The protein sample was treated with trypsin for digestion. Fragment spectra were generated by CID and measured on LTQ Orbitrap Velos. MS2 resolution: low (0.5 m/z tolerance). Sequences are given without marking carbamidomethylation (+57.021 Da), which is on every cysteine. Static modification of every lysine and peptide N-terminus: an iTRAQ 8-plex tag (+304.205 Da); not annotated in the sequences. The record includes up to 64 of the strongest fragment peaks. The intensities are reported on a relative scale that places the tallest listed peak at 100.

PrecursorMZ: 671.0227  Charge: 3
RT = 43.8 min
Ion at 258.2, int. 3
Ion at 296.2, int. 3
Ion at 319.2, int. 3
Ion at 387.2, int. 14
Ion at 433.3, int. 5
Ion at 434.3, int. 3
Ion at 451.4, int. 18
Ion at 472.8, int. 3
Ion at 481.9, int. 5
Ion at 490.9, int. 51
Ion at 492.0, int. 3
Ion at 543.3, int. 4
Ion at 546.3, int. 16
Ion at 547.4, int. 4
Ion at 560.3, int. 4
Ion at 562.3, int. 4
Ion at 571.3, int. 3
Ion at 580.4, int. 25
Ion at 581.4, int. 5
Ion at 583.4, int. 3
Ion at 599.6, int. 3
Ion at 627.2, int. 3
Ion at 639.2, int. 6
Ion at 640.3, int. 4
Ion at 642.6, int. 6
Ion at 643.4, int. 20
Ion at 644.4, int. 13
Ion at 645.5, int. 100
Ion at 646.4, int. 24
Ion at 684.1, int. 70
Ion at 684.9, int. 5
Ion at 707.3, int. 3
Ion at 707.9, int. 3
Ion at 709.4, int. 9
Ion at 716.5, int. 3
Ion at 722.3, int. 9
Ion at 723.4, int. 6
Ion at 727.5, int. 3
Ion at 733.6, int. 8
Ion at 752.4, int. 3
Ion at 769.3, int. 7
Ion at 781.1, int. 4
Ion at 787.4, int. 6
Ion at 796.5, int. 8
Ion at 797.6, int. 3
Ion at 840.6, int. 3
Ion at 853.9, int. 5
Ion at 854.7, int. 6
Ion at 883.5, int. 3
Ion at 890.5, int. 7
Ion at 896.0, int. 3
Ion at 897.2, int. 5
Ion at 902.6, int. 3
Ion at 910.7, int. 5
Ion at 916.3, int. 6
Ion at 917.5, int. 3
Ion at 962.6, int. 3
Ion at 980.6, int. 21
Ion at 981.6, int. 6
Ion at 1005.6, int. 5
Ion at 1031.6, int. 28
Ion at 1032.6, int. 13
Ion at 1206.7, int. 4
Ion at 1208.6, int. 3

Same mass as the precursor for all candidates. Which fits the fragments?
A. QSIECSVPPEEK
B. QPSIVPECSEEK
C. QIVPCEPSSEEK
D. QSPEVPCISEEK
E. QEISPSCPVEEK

QIVPCEPSSEEK, option C. How many b and y ions match? 4 for A, 6 for B, 14 for C, 6 for D and 5 for E.

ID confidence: 0.99
Peak assignments: {"y1": 451.4, "y2": 580.4, "y3": 709.4, "y4": 796.5, "y5": 883.5, "y6": 980.6, "y6++": 490.9, "y9++": 684.1, "y10++": 733.6, "b2": 546.3, "b3": 645.5, "b5": 902.6, "b6": 1031.6, "b10++": 716.5, "y2-H2O": 562.3, "b2 M+1": 547.4, "y2 M+1": 581.4, "b3 M+1": 646.4, "y4 M+1": 797.6, "y6 M+1": 981.6, "b6 M+1": 1032.6}